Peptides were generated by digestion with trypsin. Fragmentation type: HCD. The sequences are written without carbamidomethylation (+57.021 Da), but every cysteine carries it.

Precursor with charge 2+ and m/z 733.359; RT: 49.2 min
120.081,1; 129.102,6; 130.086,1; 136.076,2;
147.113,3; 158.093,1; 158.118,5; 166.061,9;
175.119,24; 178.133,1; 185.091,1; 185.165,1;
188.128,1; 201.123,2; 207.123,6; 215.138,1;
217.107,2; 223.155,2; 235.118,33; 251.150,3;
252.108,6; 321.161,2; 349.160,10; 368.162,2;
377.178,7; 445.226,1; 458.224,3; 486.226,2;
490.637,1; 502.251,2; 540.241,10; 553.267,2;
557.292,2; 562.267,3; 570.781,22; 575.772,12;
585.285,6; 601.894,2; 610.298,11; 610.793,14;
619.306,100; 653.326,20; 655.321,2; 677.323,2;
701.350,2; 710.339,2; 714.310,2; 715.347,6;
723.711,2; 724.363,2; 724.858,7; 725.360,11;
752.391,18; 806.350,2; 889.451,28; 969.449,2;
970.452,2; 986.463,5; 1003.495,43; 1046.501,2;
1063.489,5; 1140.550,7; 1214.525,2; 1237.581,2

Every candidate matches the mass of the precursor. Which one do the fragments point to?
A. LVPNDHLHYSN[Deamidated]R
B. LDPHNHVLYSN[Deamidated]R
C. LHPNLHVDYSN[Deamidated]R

B, LDPHNHVLYSN[Deamidated]R. Series b and y, matched ions: 3 for A, 12 for B and 4 for C.

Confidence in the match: 99%
Assignments:
136.08 → imm Y
158.09 → y1-NH3
175.12 → y1
201.12 → a2
207.12 → int. PH-CO
235.12 → int. PH
252.11 → int. HN
349.16 → int. PHN
377.18 → y3
445.23 → y7²⁺
502.25 → y8²⁺
540.24 → y4
562.27 → y9-NH3²⁺
570.78 → y9²⁺
585.29 → int. PHNHV
610.30 → y10-H2O²⁺
610.79 → y10-NH3²⁺
619.31 → y10²⁺
653.33 → y5
724.36 → p-H2O²⁺
752.39 → y6
889.45 → y7
986.46 → y8-NH3
1003.50 → y8
1140.55 → y9